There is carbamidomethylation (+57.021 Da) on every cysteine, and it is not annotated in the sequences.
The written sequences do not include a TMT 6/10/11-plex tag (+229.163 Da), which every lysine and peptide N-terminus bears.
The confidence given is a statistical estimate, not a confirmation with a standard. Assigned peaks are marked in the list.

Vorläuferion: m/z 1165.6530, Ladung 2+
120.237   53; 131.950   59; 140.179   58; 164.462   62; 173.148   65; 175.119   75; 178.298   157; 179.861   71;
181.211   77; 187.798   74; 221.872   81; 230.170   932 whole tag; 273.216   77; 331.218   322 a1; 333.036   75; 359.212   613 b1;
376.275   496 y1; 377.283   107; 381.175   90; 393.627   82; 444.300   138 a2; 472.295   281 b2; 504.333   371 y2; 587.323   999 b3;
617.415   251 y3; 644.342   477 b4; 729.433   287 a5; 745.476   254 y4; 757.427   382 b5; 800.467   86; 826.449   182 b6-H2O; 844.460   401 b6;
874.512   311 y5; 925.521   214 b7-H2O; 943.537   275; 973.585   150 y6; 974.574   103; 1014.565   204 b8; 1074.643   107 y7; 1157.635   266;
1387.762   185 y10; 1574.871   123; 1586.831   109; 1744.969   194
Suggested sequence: EIN[+0.9840]GISVANQTVEQLQK
Match confidence: very strong, 99%
Modified residues: deamidation on N3
Molecular formula: C95[13C]8H174N24[15N]2O34
Precursor mass error: +0.8 ppm
Bond coverage: 15 of 16
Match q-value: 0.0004
Neutral mass: 2329.291 Da

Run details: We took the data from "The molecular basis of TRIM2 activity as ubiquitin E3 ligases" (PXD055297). Organisms in this study: Homo sapiens and Mus musculus. Sample details: method: TMT isobaric labelling, high pH reversed-phase fractionation, nanoLC-MS/MS DDA; fraction: fraction 11. The proteins had been digested by trypsin. Dissociation method: HCD.